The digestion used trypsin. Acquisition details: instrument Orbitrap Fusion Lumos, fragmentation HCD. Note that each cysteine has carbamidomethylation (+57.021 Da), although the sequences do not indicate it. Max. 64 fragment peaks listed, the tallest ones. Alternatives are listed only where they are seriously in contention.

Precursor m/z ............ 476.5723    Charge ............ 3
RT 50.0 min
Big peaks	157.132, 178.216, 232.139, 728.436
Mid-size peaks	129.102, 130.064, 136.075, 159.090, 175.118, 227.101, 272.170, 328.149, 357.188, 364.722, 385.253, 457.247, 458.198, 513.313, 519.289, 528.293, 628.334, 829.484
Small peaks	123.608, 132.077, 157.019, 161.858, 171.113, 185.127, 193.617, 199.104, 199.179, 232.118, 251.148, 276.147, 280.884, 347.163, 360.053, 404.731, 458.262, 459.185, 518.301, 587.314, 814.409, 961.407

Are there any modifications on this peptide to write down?
The answer is yes: a diglycine remnant of ubiquitin on K2.

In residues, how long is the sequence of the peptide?
10 residues.

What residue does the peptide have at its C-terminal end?
R, arginine.

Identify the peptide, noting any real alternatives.
NK[GG]EQWDQLPR (prob. 99%)

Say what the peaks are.
159.090 is Imm-W; 175.118 is y1; 272.170 is y2; 357.188 is b2; 385.253 is y3; 458.198 is b6^2+; 513.313 is y4; 628.334 is y5; 814.409 is y6

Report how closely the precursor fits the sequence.
Calc. m/z 476.5724, error -0.2 ppm.

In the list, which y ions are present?
y1, y2, y3, y4, y5 and y6.

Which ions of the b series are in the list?
b2 and b6.

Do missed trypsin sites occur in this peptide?
None.